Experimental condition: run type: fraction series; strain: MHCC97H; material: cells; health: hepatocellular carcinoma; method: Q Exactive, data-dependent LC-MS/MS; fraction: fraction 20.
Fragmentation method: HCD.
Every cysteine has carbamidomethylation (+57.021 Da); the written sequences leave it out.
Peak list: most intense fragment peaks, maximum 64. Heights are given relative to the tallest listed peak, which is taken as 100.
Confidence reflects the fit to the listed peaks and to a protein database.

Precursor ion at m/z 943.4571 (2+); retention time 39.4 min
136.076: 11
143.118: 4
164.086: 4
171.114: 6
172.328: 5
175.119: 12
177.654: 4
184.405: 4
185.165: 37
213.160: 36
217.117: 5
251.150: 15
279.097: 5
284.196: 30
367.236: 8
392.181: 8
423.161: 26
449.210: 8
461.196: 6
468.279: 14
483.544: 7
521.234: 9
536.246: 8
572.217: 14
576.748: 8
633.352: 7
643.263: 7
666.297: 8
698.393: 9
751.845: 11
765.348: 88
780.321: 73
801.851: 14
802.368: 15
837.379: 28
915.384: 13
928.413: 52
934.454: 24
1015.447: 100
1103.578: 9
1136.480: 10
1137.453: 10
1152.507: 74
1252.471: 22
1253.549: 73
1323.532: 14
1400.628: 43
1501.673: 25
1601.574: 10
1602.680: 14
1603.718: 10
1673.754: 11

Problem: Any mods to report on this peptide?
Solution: Modifications to report: none.

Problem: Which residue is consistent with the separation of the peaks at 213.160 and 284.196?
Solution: Spacing 71.036 -> alanine (A), residue mass 71.037.

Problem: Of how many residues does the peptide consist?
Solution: A total of 15 residues.

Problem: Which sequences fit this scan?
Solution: LVATTFTHSYPFCWR [almost certain]

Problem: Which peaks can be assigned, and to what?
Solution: [(136.076, "immonium Y"), (143.118, "internal VA-CO"), (171.114, "internal VA"), (175.119, "y1"), (185.165, "a2"), (213.160, "b2"), (284.196, "b3"), (367.236, "b4-H2O"), (468.279, "b5-H2O"), (521.234, "y3"), (576.748, "y8^2+"), (633.352, "b6"), (765.348, "y5"), (801.851, "y12^2+"), (837.379, "y13^2+"), (928.413, "y6"), (934.454, "precursor-H2O^2+"), (1015.447, "y7"), (1152.507, "y8"), (1253.549, "y9"), (1400.628, "y10"), (1501.673, "y11"), (1673.754, "y13")]